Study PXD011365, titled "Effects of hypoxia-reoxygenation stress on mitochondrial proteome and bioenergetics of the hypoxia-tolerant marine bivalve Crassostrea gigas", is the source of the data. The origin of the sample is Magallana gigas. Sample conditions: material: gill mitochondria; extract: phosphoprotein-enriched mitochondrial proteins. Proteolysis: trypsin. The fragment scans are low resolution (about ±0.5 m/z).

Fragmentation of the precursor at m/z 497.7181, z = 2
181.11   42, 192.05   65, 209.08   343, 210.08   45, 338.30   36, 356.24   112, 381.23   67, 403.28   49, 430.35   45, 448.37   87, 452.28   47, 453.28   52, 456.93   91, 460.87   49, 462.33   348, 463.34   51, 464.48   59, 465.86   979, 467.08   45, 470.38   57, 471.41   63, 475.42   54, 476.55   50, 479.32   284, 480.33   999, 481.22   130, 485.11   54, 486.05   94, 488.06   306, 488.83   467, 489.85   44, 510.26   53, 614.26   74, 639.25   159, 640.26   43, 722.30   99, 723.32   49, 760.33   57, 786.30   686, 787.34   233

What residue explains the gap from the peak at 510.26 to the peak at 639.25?
The gap equals 128.99 and corresponds to glutamate (E), which has a residue mass of 129.04.

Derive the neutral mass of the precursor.
The value is 993.422 Da, the product of (m/z − 1.00728) and 2.

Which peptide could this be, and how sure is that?
1) AHFEESM[+15.9949]K | 99%

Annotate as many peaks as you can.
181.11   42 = a2, 192.05   65 = unassigned, 209.08   343 = b2, 210.08   45 = unassigned, 338.30   36 = unassigned, 356.24   112 = b3, 381.23   67 = y3, 403.28   49 = unassigned, 430.35   45 = unassigned, 448.37   87 = unassigned, 452.28   47 = unassigned, 453.28   52 = unassigned, 456.93   91 = unassigned, 460.87   49 = unassigned, 462.33   348 = y7^2, 463.34   51 = unassigned, 464.48   59 = unassigned, 465.86   979 = unassigned, 467.08   45 = unassigned, 470.38   57 = unassigned, 471.41   63 = unassigned, 475.42   54 = unassigned, 476.55   50 = unassigned, 479.32   284 = unassigned, 480.33   999 = unassigned, 481.22   130 = unassigned, 485.11   54 = b4, 486.05   94 = unassigned, 488.06   306 = unassigned, 488.83   467 = prec-H2O^2, 489.85   44 = unassigned, 510.26   53 = y4, 614.26   74 = b5, 639.25   159 = y5, 640.26   43 = y5+i, 722.30   99 = unassigned, 723.32   49 = unassigned, 760.33   57 = unassigned, 786.30   686 = y6, 787.34   233 = y6+i

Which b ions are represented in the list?
b2, b3, b4 and b5.

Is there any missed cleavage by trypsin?
None present.

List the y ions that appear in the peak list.
y3, y4, y5, y6 and y7.